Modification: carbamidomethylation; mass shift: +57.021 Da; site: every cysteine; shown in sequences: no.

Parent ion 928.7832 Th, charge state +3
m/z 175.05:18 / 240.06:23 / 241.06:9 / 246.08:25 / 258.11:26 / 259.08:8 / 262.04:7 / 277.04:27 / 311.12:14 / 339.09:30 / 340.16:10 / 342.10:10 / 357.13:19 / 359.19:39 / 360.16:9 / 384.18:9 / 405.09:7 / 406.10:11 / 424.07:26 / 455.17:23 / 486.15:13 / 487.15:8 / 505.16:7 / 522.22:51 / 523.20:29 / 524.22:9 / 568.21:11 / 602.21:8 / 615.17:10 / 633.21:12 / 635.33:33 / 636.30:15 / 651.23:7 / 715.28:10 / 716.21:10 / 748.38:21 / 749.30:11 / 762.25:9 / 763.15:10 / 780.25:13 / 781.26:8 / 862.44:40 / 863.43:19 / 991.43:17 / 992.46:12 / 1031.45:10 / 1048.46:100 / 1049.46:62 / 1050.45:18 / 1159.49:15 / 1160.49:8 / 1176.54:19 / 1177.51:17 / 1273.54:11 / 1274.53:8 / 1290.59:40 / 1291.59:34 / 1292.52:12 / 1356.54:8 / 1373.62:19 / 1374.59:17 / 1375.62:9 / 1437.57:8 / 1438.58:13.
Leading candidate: EQVFEM(+15.99)PTGGAAIM(+15.99)NQGENLLYLAR [firm, 99%]
Mods: oxidation on M6 and oxidation on M14 | Theoretical neutral mass: 2783.3259 Da | Bond coverage: 16 of 24 | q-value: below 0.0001 | Taxon: Trichodesmium erythraeum | Stretches of unproven order: E1-Q2, F4-E5, P7-I13
Assignments: 175.05 y1 +R | 246.08 y2 +A | 359.19 y3 +L | 522.22 y4 +Y | 262.04 y4²⁺ | 635.33 y5 +L | 748.38 y6 +L | 862.44 y7 +N | 991.43 y8 +E | 1048.46 y9 +G | 1176.54 y10 +Q | 1290.59 y11 +N | 1437.57 y12 +M(+15.99) | 258.11 b2 +EQ | 357.13 b3 +V | 633.21 b5 +FE | 780.25 b6 +M(+15.99) | 342.10 y3-NH3 | 505.16 y4-NH3 | 1031.45 y9-NH3 | 1159.49 y10-NH3 | 1273.54 y11-NH3 | 240.06 b2-H2O | 339.09 b3-H2O | 486.15 b4-H2O | 615.17 b5-H2O | 762.25 b6-H2O | 763.15 b6-NH3 | 360.16 y3 M+1 | 636.30 y5 M+1 | 749.30 y6 M+1 | 781.26 b6 M+1 | 863.43 y7 M+1 | 992.46 y8 M+1 | 1049.46 y9 M+1 | 1160.49 y10-NH3 M+1 | 1177.51 y10 M+1 | 1274.53 y11-NH3 M+1 | 1291.59 y11 M+1

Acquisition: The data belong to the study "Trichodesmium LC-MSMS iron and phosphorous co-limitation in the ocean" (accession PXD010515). Biological source: Trichodesmium erythraeum IMS101. Sample details: strain: IMS101. The digesting enzyme was trypsin. MS instrument: Orbitrap Fusion. Expect fragment mass errors of up to 0.5 m/z.